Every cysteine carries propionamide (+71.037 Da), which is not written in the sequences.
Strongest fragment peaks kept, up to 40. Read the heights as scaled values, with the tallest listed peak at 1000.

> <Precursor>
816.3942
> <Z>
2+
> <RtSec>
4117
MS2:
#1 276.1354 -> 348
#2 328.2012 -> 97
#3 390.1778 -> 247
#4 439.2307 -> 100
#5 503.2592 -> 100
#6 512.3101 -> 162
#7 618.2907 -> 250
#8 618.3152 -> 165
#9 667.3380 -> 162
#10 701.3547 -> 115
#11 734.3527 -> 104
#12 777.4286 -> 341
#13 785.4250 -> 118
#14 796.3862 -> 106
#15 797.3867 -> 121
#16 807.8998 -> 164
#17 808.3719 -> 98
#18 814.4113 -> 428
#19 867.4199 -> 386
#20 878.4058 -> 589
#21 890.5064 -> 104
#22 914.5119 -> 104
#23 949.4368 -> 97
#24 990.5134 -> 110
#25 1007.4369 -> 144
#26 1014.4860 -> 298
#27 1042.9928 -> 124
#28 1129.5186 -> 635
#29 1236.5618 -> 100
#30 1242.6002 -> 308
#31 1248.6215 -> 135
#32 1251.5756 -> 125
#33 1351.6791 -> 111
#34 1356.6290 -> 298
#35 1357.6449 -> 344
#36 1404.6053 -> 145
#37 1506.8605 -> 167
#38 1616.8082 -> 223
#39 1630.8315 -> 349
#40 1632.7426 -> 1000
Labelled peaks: y(3) (439.23), y(5) (667.34), y(6) (796.39), y(7) (867.42), y(8) (1014.49), y(9) (1129.52), y(10) (1242.60), b(2) (276.14), b(3) (390.18), b(4) (503.26), b(5) (618.29), b(11) (1356.63), y(12)-NH3^2 (734.35)
Rank 1: FQNIDFAEEVYTR
Certainty: very strong
Other contenders: nothing close
Elemental formula: C74H106N18O24 | Calculated monoisotopic mass: 1630.7627 Da | Mass error: +6.8 ppm | Intensity explained: 37% | Taxon: Homo sapiens | Measured neutral mass: 1630.774 Da

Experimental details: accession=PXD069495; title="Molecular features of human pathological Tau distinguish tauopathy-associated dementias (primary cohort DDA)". Sample from Homo sapiens. The sample: material: cerebral cortex; clinical group: chronic traumatic encephalopathy; extract: sarkosyl-insoluble fraction. Enzyme used for proteolysis: trypsin. Instrument: timsTOF Pro.